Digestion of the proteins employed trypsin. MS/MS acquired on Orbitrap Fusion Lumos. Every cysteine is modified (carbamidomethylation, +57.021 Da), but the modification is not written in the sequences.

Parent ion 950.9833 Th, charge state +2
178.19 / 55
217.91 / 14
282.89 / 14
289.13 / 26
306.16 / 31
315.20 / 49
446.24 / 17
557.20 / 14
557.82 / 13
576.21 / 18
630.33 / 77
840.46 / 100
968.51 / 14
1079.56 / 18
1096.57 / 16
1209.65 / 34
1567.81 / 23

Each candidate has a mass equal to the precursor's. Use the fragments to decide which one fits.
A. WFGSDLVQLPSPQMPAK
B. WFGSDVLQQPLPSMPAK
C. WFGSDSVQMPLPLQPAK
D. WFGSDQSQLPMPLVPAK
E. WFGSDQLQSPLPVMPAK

B; WFGSDVLQQPLPSMPAK. The b and y ion matches total 5 for A, 8 for B, 2 for C, 2 for D and 3 for E.

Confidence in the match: 0.99
Peak annotations: 306.16 -> a(2), 315.20 -> y(3), 446.24 -> y(4), 630.33 -> y(6), 840.46 -> y(8), 968.51 -> y(9), 1079.56 -> y(10)-NH3, 1096.57 -> y(10), 1209.65 -> y(11), 1567.81 -> y(15)